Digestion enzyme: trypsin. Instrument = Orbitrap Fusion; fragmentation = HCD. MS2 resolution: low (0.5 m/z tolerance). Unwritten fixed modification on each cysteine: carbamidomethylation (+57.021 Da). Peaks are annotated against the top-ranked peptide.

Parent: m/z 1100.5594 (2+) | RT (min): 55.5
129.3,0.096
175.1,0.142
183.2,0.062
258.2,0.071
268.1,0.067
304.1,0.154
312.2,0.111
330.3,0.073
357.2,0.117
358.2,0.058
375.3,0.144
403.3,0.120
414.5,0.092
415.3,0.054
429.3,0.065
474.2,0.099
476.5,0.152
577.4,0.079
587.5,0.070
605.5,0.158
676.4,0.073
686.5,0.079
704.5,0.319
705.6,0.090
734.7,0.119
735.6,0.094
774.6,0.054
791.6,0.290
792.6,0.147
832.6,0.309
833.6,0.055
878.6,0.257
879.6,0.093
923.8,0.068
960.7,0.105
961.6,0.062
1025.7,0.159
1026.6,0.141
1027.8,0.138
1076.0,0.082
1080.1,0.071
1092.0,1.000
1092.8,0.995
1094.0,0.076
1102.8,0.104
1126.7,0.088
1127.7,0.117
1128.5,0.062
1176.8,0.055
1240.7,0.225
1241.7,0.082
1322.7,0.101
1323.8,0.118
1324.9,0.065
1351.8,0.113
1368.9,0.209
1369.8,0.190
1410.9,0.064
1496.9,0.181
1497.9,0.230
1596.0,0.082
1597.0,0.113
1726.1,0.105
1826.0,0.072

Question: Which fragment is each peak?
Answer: 403.3: y3 +VER | 734.7: y6 +PYA | 791.6: y7 +G | 878.6: y8 +S | 1025.7: y9 +F | 1126.7: y10 +T | 1240.7: y11 +N | 1368.9: y12 +Q | 1496.9: y13 +Q | 1596.0: y14 +V | 1826.0: y16 +TE | 375.3: b3 +KFV | 476.5: b4 +T | 605.5: b5 +E | 704.5: b6 +V | 832.6: b7 +Q | 960.7: b8 +Q | 1322.7: b11 +NTF | 774.6: y7-NH3 | 1351.8: y12-NH3 | 1027.8: y18-H2O++ | 587.5: b5-H2O | 686.5: b6-H2O | 577.4: a5 | 1092.0: p-H2O++ | 705.6: b6 iso1 | 792.6: y7 iso1 | 833.6: b7 iso1 | 879.6: y8 iso1 | 961.6: b8 iso1 | 1241.7: y11 iso1 | 1369.8: y12 iso1

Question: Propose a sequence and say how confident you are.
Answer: KFVTEVQQNTFSGPYAVER
Est. probability: 99%
Other contenders: none

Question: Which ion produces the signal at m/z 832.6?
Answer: m/z 832.6 corresponds to b7, i.e. the first 7 residues (KFVTEVQ), charge 1+.

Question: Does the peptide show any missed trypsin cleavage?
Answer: Cleavage was missed after K1, for a total of 1.

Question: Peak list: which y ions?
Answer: y3, y6, y7, y8, y9, y10, y11, y12, y13, y14 and y16.

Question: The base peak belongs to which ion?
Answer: The m/z 1092.0 peak is p-H2O++, meaning the whole peptide after loss of water.